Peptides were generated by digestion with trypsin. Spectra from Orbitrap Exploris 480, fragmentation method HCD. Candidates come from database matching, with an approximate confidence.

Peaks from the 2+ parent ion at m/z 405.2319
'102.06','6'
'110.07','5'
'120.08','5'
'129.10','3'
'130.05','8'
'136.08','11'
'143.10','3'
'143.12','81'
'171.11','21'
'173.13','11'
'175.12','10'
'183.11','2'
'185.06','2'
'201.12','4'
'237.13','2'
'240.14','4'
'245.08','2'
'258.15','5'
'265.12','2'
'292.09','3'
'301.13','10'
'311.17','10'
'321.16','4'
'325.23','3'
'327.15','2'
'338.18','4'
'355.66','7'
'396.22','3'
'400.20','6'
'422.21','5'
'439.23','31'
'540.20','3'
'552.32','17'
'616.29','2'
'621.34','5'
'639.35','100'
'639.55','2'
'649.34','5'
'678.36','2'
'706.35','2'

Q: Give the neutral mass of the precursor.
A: Taking the proton mass 1.00728 off the m/z and then multiplying by 2 gives 808.449 Da.

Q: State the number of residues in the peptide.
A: Length: 7 residues.

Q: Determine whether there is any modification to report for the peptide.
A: Modifications to report: none.

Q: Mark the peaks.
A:
175.12 y_1+ +R
338.18 y_2+ +Y
439.23 y_3+ +T
552.32 y_4+ +L
639.35 y_5+ +S
171.11 b_2+ +GL
258.15 b_3+ +S
321.16 y_2-NH3+
422.21 y_3-NH3+
621.34 y_5-H2O+
311.17 y_5-H2O++
240.14 b_3-H2O+
143.12 a_2+
396.22 precursor-H2O++
173.13 int. LS-CO
183.11 int. LS-H2O
201.12 int. LS
136.08 immonium Y

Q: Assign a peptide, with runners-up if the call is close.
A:
1. GLSLTYR: very high, 99%